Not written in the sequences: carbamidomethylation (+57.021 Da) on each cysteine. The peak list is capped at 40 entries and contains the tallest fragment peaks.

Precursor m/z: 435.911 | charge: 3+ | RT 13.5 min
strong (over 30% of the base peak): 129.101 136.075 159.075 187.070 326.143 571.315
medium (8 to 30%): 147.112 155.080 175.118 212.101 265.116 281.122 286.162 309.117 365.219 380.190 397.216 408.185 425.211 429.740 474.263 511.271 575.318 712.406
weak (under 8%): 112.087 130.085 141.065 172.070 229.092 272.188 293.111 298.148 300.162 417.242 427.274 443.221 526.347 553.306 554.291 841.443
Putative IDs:
  GVKYEGEVIRR, 99%
Modifications: none
Chemical formula: C57H96N18O17
Explained intensity: 37%
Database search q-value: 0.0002
Protein: Large ribosomal subunit protein uL6 (rplF, P46786)
Position in protein: 162-172
Protein's organism: Streptomyces coelicolor
Precursor neutral mass: 1304.711 Da
Order not shown by the fragments: G1-V2, G6-E7, V8-R10
Ions assigned:
* 175.12 = y1+
* 272.19 = y4++
* 365.22 = y6++
* 429.74 = y7++
* 511.27 = y8++
* 575.32 = y9++
* 427.27 = y3-NH3+
* 526.35 = y4-NH3+
* 712.41 = y6-NH3+
* 841.44 = y7-NH3+
* 129.10 = a2+
* 112.09 = Imm-R-NH3
* 136.08 = Imm-Y

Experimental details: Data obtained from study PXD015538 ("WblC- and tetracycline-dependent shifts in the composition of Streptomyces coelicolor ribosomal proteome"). The sample was taken from Streptomyces coelicolor A3(2). Conditions of this sample: strain: A3(2); material: 70S ribosome fraction; genotype: wild type; treatment: untreated. The protease here was trypsin. Tandem mass spectra were obtained on Q Exactive by means of HCD fragmentation.